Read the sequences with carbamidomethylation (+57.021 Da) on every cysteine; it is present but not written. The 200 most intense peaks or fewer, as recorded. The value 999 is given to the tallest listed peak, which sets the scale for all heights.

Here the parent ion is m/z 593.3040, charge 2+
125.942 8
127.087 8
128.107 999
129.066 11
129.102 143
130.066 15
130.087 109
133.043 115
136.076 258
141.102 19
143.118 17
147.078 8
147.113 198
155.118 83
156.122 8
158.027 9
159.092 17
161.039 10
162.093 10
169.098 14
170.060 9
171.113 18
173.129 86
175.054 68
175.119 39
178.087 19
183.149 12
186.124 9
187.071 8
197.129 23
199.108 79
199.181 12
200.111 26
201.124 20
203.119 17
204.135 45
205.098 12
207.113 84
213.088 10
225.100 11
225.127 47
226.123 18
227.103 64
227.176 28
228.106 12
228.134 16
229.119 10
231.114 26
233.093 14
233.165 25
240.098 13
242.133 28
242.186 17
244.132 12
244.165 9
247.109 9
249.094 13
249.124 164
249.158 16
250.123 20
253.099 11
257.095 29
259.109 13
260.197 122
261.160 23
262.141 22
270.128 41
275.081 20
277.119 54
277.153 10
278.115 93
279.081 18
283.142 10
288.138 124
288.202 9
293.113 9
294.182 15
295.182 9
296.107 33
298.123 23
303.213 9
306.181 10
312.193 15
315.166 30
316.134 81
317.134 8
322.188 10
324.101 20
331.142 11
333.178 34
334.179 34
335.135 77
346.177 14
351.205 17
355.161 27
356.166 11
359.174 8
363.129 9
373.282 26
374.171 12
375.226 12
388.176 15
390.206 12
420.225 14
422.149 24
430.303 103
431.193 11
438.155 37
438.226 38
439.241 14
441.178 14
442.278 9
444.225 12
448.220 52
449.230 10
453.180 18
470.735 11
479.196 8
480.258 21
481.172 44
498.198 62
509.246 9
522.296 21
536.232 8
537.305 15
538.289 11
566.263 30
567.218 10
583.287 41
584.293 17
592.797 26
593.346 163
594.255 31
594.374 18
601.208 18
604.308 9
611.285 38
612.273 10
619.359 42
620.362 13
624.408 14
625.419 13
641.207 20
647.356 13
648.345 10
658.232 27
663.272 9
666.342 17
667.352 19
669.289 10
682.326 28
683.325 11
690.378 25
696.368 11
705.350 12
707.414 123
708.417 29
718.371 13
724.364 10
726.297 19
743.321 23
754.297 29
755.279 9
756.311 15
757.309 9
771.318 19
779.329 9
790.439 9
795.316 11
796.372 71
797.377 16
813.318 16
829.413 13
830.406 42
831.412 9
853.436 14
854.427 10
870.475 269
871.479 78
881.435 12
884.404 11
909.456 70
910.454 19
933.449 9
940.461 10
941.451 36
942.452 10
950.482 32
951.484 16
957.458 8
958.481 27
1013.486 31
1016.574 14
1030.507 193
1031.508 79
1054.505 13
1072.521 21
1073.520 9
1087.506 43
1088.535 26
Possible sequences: {"(+42.01)-ICYNYGIIK": "very likely, 85%"}
Calculated monoisotopic mass: 1184.5900 Da
Precursor error: +2.9 ppm
Explained intensity: 51%
Precursor neutral mass: 1184.593 Da
Peak assignments: 128.11: a1, 129.10: y1-18, 130.09: y1-17, 133.04: imm C(cam), 136.08: imm Y, 143.12: int GI-28, 147.11: y1, 171.11: int GI, 199.18: int II-28, 227.18: int II, 242.19: y2-18, 260.20: y2, 278.12: int YN, 288.14: a2, 296.11: int CY-28, 298.12: b2-18, 316.13: b2, 317.13: b2 M+1, 324.10: int CY, 334.18: int YGI, 335.14: int NYG, 373.28: y3, 430.30: y4, 441.18: int YNY, 448.22: int NYGI, 479.20: b3, 498.20: int YNYG, 601.21: int CYNY, 690.38: y6-17, 707.41: y6, 708.42: y6 M+1, 756.31: b5, 757.31: b5 M+1, 795.32: b6-18, 813.32: b6, 853.44: y7-17, 870.48: y7, 871.48: y7 M+1, 1013.49: y8-17, 1030.51: y8, 1031.51: y8 M+1

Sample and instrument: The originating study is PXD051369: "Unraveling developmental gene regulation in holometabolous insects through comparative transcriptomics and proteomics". The sample was prepared from Bombyx mori. Sample conditions: material: whole animal; time: pupa, day 3 post-pupation; stage: pupa. Proteins were proteolysed with trypsin. Fragmentation by HCD; spectra measured on Orbitrap Exploris 480.